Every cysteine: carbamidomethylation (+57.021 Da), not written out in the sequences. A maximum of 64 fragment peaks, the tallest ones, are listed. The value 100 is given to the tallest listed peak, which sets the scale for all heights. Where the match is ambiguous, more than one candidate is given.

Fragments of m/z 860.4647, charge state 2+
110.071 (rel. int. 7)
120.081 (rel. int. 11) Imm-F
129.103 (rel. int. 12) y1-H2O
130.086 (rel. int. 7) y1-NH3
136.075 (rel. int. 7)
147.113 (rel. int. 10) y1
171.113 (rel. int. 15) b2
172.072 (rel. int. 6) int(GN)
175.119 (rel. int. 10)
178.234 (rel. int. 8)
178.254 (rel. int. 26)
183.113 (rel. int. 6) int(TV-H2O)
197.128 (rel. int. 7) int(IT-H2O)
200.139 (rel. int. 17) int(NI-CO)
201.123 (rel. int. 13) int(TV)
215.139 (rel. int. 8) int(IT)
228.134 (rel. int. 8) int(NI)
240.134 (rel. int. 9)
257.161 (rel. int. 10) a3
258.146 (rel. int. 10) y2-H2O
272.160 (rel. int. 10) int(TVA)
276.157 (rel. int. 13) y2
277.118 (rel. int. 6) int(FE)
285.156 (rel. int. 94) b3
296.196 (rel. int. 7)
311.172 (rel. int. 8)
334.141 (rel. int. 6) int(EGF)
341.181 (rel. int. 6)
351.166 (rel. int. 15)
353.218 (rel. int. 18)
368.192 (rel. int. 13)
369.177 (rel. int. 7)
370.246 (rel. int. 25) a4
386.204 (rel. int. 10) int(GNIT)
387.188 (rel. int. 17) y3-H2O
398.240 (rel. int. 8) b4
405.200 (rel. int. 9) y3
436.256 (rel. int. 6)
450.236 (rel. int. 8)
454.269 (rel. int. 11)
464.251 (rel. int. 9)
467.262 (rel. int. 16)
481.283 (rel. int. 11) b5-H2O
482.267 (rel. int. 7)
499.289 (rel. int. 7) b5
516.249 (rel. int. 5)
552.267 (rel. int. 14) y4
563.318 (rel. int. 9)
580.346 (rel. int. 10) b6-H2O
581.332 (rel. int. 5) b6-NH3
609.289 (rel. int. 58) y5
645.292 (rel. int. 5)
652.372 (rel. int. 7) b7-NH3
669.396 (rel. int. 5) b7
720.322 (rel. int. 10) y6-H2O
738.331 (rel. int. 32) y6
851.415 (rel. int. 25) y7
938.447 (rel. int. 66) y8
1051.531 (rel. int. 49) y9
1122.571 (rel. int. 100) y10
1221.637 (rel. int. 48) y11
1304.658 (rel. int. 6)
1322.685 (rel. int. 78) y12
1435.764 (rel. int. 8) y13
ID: LGNITVALSLEGFEEK (99%)
Precursor mass error: +3.4 ppm
Intensity explained: 80%
Residues whose order the peaks leave open: L1-G2

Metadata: The sample comes from Moorella thermoacetica ATCC 39073. Conditions of this sample: strain: ATCC 39073. Digestion of the proteins employed trypsin. The instrument was Orbitrap Fusion Lumos, and the fragmentation method was HCD.